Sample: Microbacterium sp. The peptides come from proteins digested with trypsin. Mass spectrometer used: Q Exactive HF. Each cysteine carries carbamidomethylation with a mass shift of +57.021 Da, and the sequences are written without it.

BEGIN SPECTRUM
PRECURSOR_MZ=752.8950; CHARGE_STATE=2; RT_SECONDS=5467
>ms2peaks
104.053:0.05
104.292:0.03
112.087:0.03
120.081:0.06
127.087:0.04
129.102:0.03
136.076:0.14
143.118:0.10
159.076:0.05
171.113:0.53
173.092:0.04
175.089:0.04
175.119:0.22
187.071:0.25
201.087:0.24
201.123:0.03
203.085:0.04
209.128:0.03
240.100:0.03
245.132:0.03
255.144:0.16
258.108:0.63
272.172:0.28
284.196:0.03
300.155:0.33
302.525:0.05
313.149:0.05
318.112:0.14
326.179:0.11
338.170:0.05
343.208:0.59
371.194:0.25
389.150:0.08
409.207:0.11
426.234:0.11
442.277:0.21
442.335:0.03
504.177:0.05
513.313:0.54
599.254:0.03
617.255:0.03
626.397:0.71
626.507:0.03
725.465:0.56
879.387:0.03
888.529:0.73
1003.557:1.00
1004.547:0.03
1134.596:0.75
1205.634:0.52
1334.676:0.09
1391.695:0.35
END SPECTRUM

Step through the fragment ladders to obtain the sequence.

The precursor ion (m/z 752.8950, charge 2+) has a neutral mass of 1503.775 Da.

y ions: C-terminus first, starting mass water plus a proton (19.018):
y1 175.119: +156.101 = R
y2 272.172: +97.053 = P
y3 343.208: +71.036 = A
y4 442.277: +99.069 = V
y5 513.313: +71.036 = A
y6 626.397: +113.084 = L/I
y7 725.465: +99.068 = V
y8 888.529: +163.064 = Y
y9 1003.557: +115.028 = D
y10 1134.596: +131.039 = M
y11 1205.634: +71.038 = A
y12 1334.676: +129.042 = E
y13 1391.695: +57.019 = G
From the end of the y ladder to the whole peptide (MH+): 113.09 = L/I

b series, N-terminal end first, starting from the mass of a proton (1.007):
b2 171.113: +170.106 = possibly A + V, or G + L/I (order not shown)
b3 300.155: +129.042 = E
b4 371.194: +71.039 = A
b6 617.255: +246.061 = possibly D + M (order not shown)
b8 879.387: +262.132 = possibly V + Y (order not shown)

IGEAMDYVLAVAPR matches; calculated mass 1503.776 Da. Caveat: nothing in these steps tells L from I.

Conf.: 99%
Peak assignments:
- imm. M, 104.05
- imm. R-NH3, 112.09
- imm. Y, 136.08
- a2, 143.12
- internal GE-CO, 159.08
- b2, 171.11
- internal EA-CO, 173.09
- internal AM-CO, 175.09
- y1, 175.12
- internal GE, 187.07
- internal EA, 201.09
- internal AM, 203.09
- internal GEA-H2O, 240.10
- y2-NH3, 255.14
- internal GEA, 258.11
- y2, 272.17
- internal VLA, 284.20
- b3, 300.16
- internal AMD, 318.11
- y3-NH3, 326.18
- y3, 343.21
- b4, 371.19
- internal GEAM, 389.15
- y4, 442.28
- y5, 513.31
- b6-H2O, 599.25
- b6, 617.26
- y6, 626.40
- y7, 725.47
- b8, 879.39
- y8, 888.53
- y9, 1003.56
- y10, 1134.60
- y11, 1205.63
- y12, 1334.68
- y13, 1391.70